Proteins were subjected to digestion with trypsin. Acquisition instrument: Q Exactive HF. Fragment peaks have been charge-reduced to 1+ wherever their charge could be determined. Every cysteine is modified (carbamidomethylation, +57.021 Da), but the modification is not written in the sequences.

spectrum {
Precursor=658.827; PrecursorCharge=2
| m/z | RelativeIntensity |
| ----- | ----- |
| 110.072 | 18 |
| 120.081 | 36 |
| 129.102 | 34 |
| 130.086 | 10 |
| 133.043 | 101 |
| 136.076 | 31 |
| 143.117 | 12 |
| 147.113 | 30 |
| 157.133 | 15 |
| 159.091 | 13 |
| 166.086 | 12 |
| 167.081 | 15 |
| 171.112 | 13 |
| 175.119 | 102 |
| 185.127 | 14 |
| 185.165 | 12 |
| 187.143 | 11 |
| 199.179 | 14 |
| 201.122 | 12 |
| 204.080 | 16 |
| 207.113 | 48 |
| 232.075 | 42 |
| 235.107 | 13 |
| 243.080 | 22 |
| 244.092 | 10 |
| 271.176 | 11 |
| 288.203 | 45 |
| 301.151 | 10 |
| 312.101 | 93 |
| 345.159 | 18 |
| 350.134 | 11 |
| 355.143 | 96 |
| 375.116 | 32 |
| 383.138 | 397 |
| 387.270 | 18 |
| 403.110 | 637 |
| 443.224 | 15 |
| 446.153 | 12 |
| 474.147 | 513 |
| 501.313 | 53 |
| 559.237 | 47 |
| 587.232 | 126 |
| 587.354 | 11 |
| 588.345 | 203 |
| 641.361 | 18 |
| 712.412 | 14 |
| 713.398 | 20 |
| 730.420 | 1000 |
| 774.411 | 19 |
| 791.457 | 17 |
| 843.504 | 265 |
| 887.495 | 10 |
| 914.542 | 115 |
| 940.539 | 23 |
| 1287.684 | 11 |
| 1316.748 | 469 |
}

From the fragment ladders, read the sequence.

The precursor ion (m/z 658.827, charge 2+) has a neutral mass of 1315.639 Da.

The y series goes from the C-terminus, and its starting value is water plus a proton (19.018):
y1 175.119: +156.101 = R
y2 288.203: +113.084 = L/I
y3 387.270: +99.067 = V
y4 501.313: +114.043 = N
y5 588.345: +87.032 = S
y7 730.420: +142.075 = tentatively A + A
y8 843.504: +113.084 = L/I
y9 914.542: +71.038 = A
From the last y ion to the intact peptide (MH+): 402.10 = a stretch that the mass alone does not identify

b series, read from the N-terminus, beginning at a proton (1.007):
b? 243.080: +242.073 = a stretch that the mass alone does not identify
b? 403.110: +160.030 = C(+57.02)
b? 474.147: +71.037 = A
b? 587.232: +113.085 = L/I

Result: {242.073}CAL{142.075}SNVLR, incomplete where a mass is shown. L stands for leucine or isoleucine, which have the same mass.

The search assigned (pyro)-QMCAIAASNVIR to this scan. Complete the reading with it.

242.073 = (pyro)-QM (calculated 242.073)
142.075 = AA (calculated 142.074)
Total: 1315.638 Da calculated, 1315.639 Da from the precursor.

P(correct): 0.99
Annotated peaks:
133.043 imm. C(cam)
157.133 int(AI-CO)
175.119 y1
185.127 int(AI)
204.080 int(CA-CO)
232.075 int(CA)
243.080 b2
271.176 y2-NH3
288.203 y2
301.151 int(SNV)
345.159 int(CAI)
375.116 a3
387.270 y3
403.110 b3
446.153 a4
474.147 b4
501.313 y4
559.237 a5
587.232 b5
588.345 y5
712.412 y7-H2O
713.398 y7-NH3
730.420 y7
843.504 y8
914.542 y9